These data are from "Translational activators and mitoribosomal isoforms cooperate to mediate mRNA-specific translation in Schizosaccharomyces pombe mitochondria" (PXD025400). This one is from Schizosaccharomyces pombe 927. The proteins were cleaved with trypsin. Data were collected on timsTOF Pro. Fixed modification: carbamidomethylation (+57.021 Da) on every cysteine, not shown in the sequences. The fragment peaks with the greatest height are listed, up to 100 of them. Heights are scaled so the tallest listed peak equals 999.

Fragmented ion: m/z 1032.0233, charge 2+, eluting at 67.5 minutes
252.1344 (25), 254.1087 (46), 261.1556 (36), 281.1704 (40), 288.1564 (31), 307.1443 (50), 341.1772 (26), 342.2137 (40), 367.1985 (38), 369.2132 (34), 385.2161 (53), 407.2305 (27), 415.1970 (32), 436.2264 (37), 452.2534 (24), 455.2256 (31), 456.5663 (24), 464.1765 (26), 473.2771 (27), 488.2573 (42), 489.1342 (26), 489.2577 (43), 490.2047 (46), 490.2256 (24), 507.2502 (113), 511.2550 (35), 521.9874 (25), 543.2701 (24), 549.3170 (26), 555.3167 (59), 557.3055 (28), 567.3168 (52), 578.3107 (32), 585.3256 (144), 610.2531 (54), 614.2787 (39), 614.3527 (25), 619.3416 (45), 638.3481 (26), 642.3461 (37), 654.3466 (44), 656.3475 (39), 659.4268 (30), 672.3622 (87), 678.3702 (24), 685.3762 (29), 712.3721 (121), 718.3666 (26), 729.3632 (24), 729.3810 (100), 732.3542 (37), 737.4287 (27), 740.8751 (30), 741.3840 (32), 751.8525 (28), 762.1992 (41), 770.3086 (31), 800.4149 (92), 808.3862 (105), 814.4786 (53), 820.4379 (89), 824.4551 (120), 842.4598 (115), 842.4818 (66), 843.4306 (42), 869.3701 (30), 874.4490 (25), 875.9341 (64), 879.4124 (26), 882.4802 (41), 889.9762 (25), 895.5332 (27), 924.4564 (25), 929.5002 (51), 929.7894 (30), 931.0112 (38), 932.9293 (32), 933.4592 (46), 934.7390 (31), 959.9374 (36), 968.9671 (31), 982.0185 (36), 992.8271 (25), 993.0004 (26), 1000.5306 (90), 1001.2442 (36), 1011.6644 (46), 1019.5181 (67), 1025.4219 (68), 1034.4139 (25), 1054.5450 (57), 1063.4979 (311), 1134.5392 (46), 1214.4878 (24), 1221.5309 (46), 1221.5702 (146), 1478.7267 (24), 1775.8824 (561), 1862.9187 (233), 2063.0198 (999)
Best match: SISPSLSGISAPSASVDSSASR 99%
PTMs: none
Formula: C84H143N25O35
Calculated mass: 2062.0178 Da
Matched intensity: 55%
Backbone bonds with an ion: 11 of 21
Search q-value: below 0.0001
Source protein: Pumilio domain-containing protein C56F2.08c (SPBC56F2.08c, O60059)
Organism: Schizosaccharomyces pombe
Neutral mass: 2062.032 Da
Order not shown by the fragments: S1-I2, P4-L6, P12-S13, S15-D17, S18-R22
Identified fragments: 288.1564 [b3], 367.1985 [b4-H2O], 369.2132 [internal-ISAP], 490.2256 [y5-NH3], 507.2502 [y5], 555.3167 [internal-PSLSGI], 567.3168 [b6-H2O], 585.3256 [b6], 654.3466 [b7-H2O], 672.3622 [b7], 729.3810 [b8], 808.3862 [y8], 824.4551 [b9-H2O], 842.4598 [b9], 879.4124 [y9], 929.5002 [b10], 1000.5306 [b11], 1063.4979 [y11], 1134.5392 [y12], 1221.5702 [y13], 1478.7267 [y16], 1775.8824 [y19], 1862.9187 [y20], 2063.0198 [precursor]